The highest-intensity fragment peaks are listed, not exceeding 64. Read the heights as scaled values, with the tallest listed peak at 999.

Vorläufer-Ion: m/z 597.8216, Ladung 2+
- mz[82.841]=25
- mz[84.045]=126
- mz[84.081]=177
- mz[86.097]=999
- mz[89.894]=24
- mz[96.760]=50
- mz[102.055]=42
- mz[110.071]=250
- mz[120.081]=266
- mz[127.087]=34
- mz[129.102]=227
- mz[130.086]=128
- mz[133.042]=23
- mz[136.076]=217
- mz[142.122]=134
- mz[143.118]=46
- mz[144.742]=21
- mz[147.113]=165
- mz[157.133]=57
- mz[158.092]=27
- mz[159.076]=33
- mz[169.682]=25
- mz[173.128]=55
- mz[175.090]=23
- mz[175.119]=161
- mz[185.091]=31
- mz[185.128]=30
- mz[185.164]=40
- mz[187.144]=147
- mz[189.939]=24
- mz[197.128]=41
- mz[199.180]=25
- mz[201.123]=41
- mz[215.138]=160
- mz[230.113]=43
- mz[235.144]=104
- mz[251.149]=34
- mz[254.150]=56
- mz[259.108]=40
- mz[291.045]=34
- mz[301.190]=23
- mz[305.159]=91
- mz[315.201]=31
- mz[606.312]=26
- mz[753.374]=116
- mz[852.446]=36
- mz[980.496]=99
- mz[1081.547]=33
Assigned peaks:
immonium K-NH3: 84.081
immonium L/I: 86.097
immonium F: 120.081
y1-H2O: 129.102
y1-NH3: 130.086
y1: 147.113
internal TG: 159.076
internal SL-CO: 173.128
a2: 187.144
b2-H2O: 197.128
internal SL: 201.123
b2: 215.138
internal TGA: 230.113
b3-H2O: 254.150
y6: 606.312
y7: 753.374
y8: 852.446
y10: 980.496
y11: 1081.547
Match: ITGAVFSLDGSK (99%)
Modified residues: none
Calculated monoisotopic mass: 1193.6292 Da
Mass error: -0.5 ppm
Intensity explained: 61%
Cleavages seen: 6 of 11
Protein match: hydroxymethylbilane synthase (TRIADDRAFT_56012, B3RTQ8)
Measured neutral mass: 1193.629 Da
Order not fixed by the main ion series: G3-A4, S7-S11

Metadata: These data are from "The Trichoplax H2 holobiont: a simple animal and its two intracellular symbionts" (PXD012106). Derived from Trichoplax sp. H2. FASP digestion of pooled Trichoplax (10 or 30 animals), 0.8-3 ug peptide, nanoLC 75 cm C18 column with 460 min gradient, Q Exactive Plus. Conditions of this sample: material: whole animals. Digested with trypsin. The experiment used HCD for fragmentation.